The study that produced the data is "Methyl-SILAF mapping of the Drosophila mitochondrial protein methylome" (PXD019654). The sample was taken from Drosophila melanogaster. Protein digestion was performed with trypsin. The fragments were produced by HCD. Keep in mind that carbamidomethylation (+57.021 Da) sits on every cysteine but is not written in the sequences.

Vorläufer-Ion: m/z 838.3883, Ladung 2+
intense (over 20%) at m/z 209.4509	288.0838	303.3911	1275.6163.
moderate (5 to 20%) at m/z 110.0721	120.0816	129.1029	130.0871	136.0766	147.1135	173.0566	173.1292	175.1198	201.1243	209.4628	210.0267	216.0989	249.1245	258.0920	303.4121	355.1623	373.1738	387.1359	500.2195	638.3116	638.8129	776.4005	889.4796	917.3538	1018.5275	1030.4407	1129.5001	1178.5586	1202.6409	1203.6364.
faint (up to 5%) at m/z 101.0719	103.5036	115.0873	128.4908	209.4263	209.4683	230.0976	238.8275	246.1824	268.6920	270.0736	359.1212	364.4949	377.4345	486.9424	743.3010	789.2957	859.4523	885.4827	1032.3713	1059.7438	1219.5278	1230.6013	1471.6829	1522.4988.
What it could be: {"GDDIPCELCEQLVK": 0.99}
PTMs: only the fixed ones | Formula: C69H114N18O26S2 | Intensity explained: 39% | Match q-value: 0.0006 | Organism: Drosophila melanogaster | Neutral mass: 1674.762 Da | Termini: one end was not made by the enzyme
Ions assigned: 101.0719 -> immonium Q | 129.1029 -> y1-H2O | 130.0871 -> y1-NH3 | 147.1135 -> y1 | 173.0566 -> b2 | 246.1824 -> y2 | 270.0736 -> b3-H2O | 288.0838 -> b3 | 387.1359 -> int. PCE | 500.2195 -> int. IPCE | 638.3116 -> y10 2+ | 638.8129 -> y10 2+ isotope | 776.4005 -> y6 | 789.2957 -> int. PCELCE | 889.4796 -> y7 | 1018.5275 -> y8 | 1178.5586 -> y9 | 1275.6163 -> y10